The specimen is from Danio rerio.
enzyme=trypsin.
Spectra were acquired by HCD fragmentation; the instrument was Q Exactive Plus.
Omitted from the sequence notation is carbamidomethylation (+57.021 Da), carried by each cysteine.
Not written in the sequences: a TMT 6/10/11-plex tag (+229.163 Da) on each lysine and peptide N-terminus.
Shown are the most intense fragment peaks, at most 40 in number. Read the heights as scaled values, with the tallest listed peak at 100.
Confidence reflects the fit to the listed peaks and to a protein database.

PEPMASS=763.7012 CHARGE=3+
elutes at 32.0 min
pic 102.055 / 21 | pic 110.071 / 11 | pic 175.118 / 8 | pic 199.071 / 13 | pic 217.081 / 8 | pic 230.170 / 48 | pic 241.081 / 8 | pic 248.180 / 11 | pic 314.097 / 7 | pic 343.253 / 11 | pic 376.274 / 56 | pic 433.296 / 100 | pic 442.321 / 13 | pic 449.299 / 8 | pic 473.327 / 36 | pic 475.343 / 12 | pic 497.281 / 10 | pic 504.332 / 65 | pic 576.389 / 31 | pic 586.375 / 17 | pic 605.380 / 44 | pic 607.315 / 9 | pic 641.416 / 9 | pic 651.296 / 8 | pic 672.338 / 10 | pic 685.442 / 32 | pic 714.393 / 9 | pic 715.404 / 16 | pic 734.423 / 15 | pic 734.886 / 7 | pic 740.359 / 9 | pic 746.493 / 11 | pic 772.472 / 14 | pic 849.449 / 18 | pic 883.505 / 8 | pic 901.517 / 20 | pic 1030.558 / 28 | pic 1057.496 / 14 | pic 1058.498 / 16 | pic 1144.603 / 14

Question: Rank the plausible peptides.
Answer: IVGSVSEENS[+79.9663]EDETAGK
How sure: very strong, 99%

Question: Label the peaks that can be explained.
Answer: 102.055 imm E; 199.071 SE-H2O internal; 217.081 SE internal; 230.170 tag ion; 343.253 b1; 376.274 y1; 433.296 y2; 442.321 b2; 504.332 y3; 586.375 b4; 605.380 y4; 685.442 b5; 734.423 y5; 772.472 b6; 849.449 y6; 883.505 b7-H2O; 901.517 b7; 1030.558 b8; 1144.603 b9

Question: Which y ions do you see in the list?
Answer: y1, y2, y3, y4, y5 and y6.

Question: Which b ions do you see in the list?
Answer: b1, b2, b4, b5, b6, b7, b8 and b9.

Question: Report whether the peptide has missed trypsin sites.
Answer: No.

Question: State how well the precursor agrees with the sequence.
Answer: Calc. m/z 763.7015, error -0.4 ppm.